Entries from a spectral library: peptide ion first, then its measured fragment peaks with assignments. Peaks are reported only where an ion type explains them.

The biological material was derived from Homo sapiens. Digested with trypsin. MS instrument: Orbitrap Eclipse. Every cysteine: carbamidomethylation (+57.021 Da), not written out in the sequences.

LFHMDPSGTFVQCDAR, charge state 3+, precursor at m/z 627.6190
    (175.119, 6.0%) y1
    (228.134, 4.9%) internal VQ
    (246.156, 20.1%) y2
    (316.134, 6.5%) y5-H2O^2+
    (325.139, 11.5%) y5^2+
    (361.183, 8.2%) y3
    (374.674, 9.6%) y6^2+
    (384.134, 4.2%) internal HMD
    (398.218, 6.2%) b3
    (448.208, 10.3%) y7^2+
    (484.718, 14.2%) b9-H2O^2+
    (493.723, 16.6%) b9^2+
    (521.213, 41.7%) y4
    (558.252, 20.7%) b10-H2O^2+
    (567.257, 11.9%) b10^2+
    (607.786, 4.0%) b11-H2O^2+
    (616.792, 10.3%) b11^2+
    (621.615, 21.0%) prec-H2O^3+
    (631.261, 5.3%) y5-H2O
    (632.246, 12.4%) y5-NH3
    (644.286, 21.9%) b5
    (649.272, 100.0%) y5
    (680.821, 3.8%) b12^2+
    (748.340, 63.0%) y6
    (828.370, 5.4%) b7
    (885.391, 10.3%) b8
    (895.408, 24.2%) y7
    (968.428, 30.0%) b9-H2O
    (986.439, 31.5%) b9
    (1053.474, 3.3%) y9
    (1115.496, 12.5%) b10-H2O
    (1133.507, 26.0%) b10
    (1232.575, 7.6%) b11
Assignment confidence: 0.99

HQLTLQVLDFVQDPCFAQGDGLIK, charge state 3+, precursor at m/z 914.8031
    (228.134, 4.8%) internal QV
    (244.092, 10.2%) internal QD
    (258.090, 7.7%) internal PC
    (260.197, 9.2%) y2
    (263.102, 5.0%) internal DF
    (266.124, 4.7%) b2
    (328.186, 8.6%) internal VLD
    (343.161, 10.8%) internal VQD
    (361.202, 5.5%) b6^2+
    (362.171, 4.3%) internal DFV
    (376.186, 3.9%) internal LDF
    (379.208, 4.3%) b3
    (410.737, 18.0%) b7^2+
    (430.302, 10.9%) y4
    (467.279, 11.4%) b8^2+
    (476.196, 4.0%) internal PCFA
    (480.256, 5.5%) b4
    (490.229, 5.5%) internal DFVQ
    (524.792, 18.0%) b9^2+
    (575.329, 4.0%) b5-H2O
    (593.340, 10.9%) b5
    (598.327, 22.5%) b10^2+
    (602.350, 24.9%) y6
    (603.302, 56.0%) y11^2+
    (647.861, 15.7%) b11^2+
    (660.816, 10.6%) y12^2+
    (661.317, 11.6%) y12^2+ iso1
    (713.383, 4.8%) y7-NH3
    (715.840, 4.8%) y13-H2O^2+
    (721.398, 35.5%) b6
    (724.845, 8.6%) y13^2+
    (725.346, 10.6%) y13^2+ iso1
    (730.409, 14.8%) y7
    (769.403, 6.7%) b13^2+
    (769.905, 9.7%) b13^2+ iso1
    (801.446, 22.8%) y8
    (820.467, 42.2%) b7
    (909.132, 7.7%) prec-NH3^3+
    (933.551, 21.9%) b8
    (948.514, 16.9%) y9
    (1048.577, 62.6%) b9
    (1108.544, 8.6%) y10
    (1195.645, 37.8%) b10
    (1205.596, 100.0%) y11
    (1294.714, 28.9%) b11
    (1320.624, 42.2%) y12
    (1422.773, 11.0%) b12
    (1423.776, 12.5%) b12 iso1
    (1431.659, 13.3%) y13-NH3
    (1448.682, 28.2%) y13
    (1449.685, 33.0%) y13 iso1
    (1537.799, 26.1%) b13
    (1538.802, 32.5%) b13 iso1
    (1547.750, 5.2%) y14
    (1548.753, 7.0%) y14 iso1
Assignment confidence: 0.99